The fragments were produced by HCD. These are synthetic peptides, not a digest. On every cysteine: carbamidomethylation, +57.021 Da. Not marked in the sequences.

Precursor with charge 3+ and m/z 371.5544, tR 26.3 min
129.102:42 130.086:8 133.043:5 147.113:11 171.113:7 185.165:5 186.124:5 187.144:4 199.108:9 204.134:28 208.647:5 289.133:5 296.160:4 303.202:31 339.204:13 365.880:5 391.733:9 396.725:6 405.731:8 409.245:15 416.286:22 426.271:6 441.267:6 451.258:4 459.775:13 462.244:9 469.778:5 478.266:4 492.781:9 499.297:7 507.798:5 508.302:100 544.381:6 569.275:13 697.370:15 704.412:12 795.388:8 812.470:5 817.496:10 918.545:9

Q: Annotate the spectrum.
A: 129.102 y1-H2O; 130.086 y1-NH3; 133.043 immonium C(cam); 147.113 y1; 171.113 PT-CO internal; 186.124 y2-H2O; 199.108 PT internal; 204.134 y2; 208.647 y4++; 289.133 CK internal; 296.160 b3; 303.202 y3; 339.204 y9+++; 365.880 prec-NH3+++; 396.725 b7-H2O++; 405.731 b7++; 409.245 b4; 416.286 y4; 451.258 y8-NH3++; 459.775 y8++; 499.297 y9-H2O++; 508.302 y9++; 544.381 y5; 569.275 b5; 697.370 b6; 704.412 y6; 817.496 y7; 918.545 y8

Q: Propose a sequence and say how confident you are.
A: PPTICKIVGK [almost certain, 99%]